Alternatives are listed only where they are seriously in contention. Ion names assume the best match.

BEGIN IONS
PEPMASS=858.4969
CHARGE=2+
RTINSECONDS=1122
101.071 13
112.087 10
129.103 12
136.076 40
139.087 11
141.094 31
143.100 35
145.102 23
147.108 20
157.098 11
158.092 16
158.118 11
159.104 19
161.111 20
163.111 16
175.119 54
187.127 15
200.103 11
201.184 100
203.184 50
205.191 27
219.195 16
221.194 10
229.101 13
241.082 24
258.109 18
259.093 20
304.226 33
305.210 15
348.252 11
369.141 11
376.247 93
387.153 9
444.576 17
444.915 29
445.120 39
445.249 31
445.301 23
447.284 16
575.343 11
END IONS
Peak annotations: y1 +R = 175.119, b1 +[iTRAQ8plex]-A = 376.247, b2 +A = 447.284, b3 +Q = 575.343, y1-NH3 = 158.092, a1 = 348.252, int QEE-H2O = 369.141, int QEE = 387.153, Q immonium = 101.071, R-NH3 immonium = 112.087, Y immonium = 136.076, cleaved tag = 305.210
Leading candidate: [iTRAQ8plex]-AAQEEYIK[iTRAQ8plex]R
Conf.: 99%
Mods: an iTRAQ 8-plex tag on the N-terminus and an iTRAQ 8-plex tag on K8
Bond coverage: 4 of 8
Measured neutral mass: 1714.979 Da

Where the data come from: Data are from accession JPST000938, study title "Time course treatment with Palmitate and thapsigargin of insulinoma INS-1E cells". The sample was prepared from Rattus rattus. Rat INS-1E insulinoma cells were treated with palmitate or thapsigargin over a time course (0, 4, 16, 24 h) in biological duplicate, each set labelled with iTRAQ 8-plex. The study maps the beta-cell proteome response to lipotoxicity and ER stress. Conditions of this sample: material: INS-1E insulinoma cells; strain: INS-1E. The protein sample was treated with trypsin for digestion. Acquisition: HCD on LTQ Orbitrap Velos.